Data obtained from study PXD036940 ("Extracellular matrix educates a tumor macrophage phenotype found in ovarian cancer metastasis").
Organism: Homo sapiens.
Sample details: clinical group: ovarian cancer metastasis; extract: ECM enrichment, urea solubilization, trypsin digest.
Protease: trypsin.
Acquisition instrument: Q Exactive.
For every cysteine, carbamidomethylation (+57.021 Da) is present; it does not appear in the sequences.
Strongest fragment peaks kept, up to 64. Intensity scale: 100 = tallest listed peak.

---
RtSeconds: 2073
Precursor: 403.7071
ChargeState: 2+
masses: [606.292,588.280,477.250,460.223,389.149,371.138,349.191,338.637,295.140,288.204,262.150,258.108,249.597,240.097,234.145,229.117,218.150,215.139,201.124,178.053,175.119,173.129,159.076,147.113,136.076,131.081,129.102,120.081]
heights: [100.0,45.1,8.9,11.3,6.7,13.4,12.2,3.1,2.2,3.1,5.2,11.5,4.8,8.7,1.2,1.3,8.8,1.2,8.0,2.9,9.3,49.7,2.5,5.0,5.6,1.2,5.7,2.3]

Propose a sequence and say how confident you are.
- SLEQMAK, firm, 99%

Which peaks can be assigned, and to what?
m/z 147.113: y(1) +K
m/z 218.150: y(2) +A
m/z 349.191: y(3) +M
m/z 477.250: y(4) +Q
m/z 606.292: y(5) +E
m/z 201.124: b(2) +SL
m/z 129.102: y(1)-H2O
m/z 460.223: y(4)-NH3
m/z 588.280: y(5)-H2O
m/z 295.140: y(5)-NH3++
m/z 173.129: a(2)
m/z 240.097: int EQ-H2O
m/z 258.108: int EQ
m/z 371.138: int EQM-H2O
m/z 389.149: int EQM

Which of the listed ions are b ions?
b2.

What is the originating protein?
Trifunctional enzyme subunit beta, mitochondrial (HADHB, P55084), residues 285 to 291.

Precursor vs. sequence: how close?
Theoretical m/z 403.7075; mass error -0.9 ppm.

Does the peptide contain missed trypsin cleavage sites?
Missed sites: 0.